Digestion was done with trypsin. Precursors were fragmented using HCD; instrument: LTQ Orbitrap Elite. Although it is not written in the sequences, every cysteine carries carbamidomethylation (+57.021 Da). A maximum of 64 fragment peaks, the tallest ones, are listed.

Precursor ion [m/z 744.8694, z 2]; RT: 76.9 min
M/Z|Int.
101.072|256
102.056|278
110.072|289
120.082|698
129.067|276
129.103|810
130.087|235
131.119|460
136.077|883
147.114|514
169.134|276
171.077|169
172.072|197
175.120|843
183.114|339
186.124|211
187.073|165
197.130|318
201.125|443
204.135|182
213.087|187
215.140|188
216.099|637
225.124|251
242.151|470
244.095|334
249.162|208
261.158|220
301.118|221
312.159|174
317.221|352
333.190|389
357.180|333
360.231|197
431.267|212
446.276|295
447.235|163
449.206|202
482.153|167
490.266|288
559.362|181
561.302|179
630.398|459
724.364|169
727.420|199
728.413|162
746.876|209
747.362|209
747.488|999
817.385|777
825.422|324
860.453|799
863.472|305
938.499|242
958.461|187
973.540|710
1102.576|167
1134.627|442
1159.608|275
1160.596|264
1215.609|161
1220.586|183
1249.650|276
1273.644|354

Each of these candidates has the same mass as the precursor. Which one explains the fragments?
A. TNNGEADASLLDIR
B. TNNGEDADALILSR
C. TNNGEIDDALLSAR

Chosen: C (TNNGEIDDALLSAR).

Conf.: 0.99
Peak assignments:
- 175.120: y1
- 333.190: y3
- 446.276: y4
- 559.362: y5
- 630.398: y6
- 860.453: y8
- 973.540: y9
- 1102.576: y10
- 1159.608: y11
- 1273.644: y12
- 216.099: b2
- 727.420: y7-H2O
- 301.118: internal-NGE
- 102.056: E immonium